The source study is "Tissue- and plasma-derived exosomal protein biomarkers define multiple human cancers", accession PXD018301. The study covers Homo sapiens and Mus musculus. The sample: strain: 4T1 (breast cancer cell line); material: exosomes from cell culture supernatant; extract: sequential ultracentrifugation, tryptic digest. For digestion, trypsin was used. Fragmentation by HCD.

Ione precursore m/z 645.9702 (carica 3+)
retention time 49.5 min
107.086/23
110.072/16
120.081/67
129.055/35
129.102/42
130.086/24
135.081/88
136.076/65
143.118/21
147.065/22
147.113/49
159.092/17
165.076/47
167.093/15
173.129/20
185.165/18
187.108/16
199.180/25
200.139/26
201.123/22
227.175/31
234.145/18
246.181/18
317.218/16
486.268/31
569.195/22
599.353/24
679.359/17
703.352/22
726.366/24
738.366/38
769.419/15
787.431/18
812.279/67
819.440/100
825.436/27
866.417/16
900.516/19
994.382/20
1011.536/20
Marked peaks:
y1+: 147.11
y2+: 234.15
y6+: 726.37
y7+: 825.44
y9+: 1011.54
b5+: 569.20
b7+: 812.28
y1-H2O+: 129.10
y1-NH3+: 130.09
b9-H2O+: 994.38
a1+: 167.09
imm. H: 110.07
imm. Y: 136.08
Peptide call: [+57.0215]-HDSGDQDISVVSEYISK (prob. 0.30)
Observed mass: 1934.889 Da